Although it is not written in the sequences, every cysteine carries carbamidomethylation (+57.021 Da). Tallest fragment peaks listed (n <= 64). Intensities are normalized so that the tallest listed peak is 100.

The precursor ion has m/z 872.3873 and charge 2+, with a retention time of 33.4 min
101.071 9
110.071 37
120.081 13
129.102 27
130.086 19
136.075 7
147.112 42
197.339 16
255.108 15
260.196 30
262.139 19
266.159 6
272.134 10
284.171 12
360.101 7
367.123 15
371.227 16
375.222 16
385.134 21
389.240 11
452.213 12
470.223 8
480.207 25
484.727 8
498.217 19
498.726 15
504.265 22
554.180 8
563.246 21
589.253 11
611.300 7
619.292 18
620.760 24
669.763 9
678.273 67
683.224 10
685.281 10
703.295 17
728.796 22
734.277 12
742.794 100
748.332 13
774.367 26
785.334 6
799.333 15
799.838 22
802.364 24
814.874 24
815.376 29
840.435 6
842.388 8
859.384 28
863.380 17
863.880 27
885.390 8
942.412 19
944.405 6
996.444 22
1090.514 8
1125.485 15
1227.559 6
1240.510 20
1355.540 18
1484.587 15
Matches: {"DRWMNVGHEDDELK": "secure"}
Modified residues: none
Elemental formula: C73H110N22O26S
Precursor error: -4.7 ppm
Share of listed intensity explained: 75%
Measured neutral mass: 1742.760 Da
Peak identities:
* 147.11 = y1
* 260.20 = y2
* 389.24 = y3
* 504.27 = y4
* 619.29 = y5
* 748.33 = y6
* 885.39 = y7
* 942.41 = y8
* 814.87 = y13++
* 272.13 = b2
* 589.25 = b4
* 703.30 = b5
* 802.36 = b6
* 859.38 = b7
* 996.44 = b8
* 498.73 = b8++
* 1125.49 = b9
* 563.25 = b9++
* 1240.51 = b10
* 620.76 = b10++
* 1355.54 = b11
* 678.27 = b11++
* 1484.59 = b12
* 742.79 = b12++
* 799.33 = b13++
* 129.10 = y1-H2O
* 130.09 = y1-NH3
* 371.23 = y3-H2O
* 255.11 = b2-NH3
* 685.28 = b5-H2O
* 785.33 = b6-NH3
* 669.76 = b11-NH3++
* 734.28 = b12-NH3++
* 774.37 = a6
* 863.38 = precursor-H2O++
* 863.88 = precursor-NH3++
* 360.10 = internal EDD
* 110.07 = Imm-H
* 799.84 = b13++ isotope
* 815.38 = y13++ isotope

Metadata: The sample derives from Homo sapiens. Protease used: trypsin. Note that fragmentation was by HCD.